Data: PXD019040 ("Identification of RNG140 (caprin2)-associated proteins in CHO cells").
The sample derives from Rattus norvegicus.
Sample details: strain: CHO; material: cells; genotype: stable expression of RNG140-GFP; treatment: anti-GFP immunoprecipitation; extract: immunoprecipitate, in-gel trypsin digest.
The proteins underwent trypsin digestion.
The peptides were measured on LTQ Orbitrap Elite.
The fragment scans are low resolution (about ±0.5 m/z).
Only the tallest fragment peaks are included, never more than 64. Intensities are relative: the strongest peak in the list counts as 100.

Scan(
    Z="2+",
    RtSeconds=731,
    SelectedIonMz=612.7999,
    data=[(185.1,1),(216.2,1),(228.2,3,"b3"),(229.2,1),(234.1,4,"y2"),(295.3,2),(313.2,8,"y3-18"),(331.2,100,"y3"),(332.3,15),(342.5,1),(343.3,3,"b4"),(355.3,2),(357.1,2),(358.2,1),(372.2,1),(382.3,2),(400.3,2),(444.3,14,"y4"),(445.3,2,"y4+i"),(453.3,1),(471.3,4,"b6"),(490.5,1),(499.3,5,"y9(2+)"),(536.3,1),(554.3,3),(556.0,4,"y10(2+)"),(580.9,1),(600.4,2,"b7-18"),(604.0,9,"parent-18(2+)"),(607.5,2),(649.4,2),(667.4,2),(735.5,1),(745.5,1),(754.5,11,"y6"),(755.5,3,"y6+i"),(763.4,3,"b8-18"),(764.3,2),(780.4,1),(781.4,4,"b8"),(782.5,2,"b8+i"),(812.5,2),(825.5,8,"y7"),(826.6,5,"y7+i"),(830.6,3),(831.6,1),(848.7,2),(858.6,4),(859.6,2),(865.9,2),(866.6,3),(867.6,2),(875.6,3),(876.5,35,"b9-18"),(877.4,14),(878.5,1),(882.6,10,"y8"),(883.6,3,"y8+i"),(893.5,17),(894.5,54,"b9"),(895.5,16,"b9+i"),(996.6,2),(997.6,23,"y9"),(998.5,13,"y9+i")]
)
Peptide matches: {"GGLN[+0.9840]GAM[+15.9949]YLPSK": "98%"}
Modified residues: deamidation on N4 and oxidation on M7
Formula: C53H85N13O18S
Share of listed intensity explained: 76%
Bonds covered: 8 of 11
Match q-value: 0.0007
Source protein: Caprin family member 2 (Caprin2, A0ABK0M449)
Position in protein: 247-258
Organism: Rattus norvegicus
Stretches of unproven order: M7-Y8, S11-K12